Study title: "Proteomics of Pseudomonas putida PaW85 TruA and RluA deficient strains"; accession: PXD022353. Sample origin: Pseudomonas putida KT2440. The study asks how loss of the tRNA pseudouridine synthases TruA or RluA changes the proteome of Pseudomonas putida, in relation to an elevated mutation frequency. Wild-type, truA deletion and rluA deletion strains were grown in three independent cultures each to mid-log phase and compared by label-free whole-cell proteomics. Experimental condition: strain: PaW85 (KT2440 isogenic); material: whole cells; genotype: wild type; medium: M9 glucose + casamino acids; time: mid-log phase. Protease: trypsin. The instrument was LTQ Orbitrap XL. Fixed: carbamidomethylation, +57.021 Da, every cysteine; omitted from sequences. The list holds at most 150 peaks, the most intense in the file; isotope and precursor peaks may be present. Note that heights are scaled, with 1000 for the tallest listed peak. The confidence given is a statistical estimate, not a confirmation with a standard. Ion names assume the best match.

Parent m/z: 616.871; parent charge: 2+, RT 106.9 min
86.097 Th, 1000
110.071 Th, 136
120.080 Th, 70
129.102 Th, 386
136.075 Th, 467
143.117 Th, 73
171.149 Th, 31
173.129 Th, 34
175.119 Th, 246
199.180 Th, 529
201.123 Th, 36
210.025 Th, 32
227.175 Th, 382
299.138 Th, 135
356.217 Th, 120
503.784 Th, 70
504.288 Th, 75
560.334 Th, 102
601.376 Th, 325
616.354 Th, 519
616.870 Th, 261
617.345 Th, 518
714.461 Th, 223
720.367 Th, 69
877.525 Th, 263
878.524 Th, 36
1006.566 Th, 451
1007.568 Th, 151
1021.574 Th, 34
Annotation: 86.10 (imm. L/I), 136.08 (imm. Y), 175.12 (y1), 199.18 (a2), 227.18 (b2), 356.22 (b3), 503.78 (y8^2), 504.29 (y8^2 M+1), 560.33 (y9^2), 601.38 (y5), 616.87 (precursor^2), 714.46 (y6), 877.53 (y7), 878.52 (y7 M+1), 1006.57 (y8), 1007.57 (y8 M+1)
Candidate peptides:
* ILEYLAVQKR, probability 99%
PTMs: none | Molecular formula: C57H97N15O15 | Bonds covered: 6 of 9 | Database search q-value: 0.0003 | Protein match: Lon protease (lon-II, Q88KI8) | Species: Pseudomonas putida | Precursor neutral mass: 1231.727 Da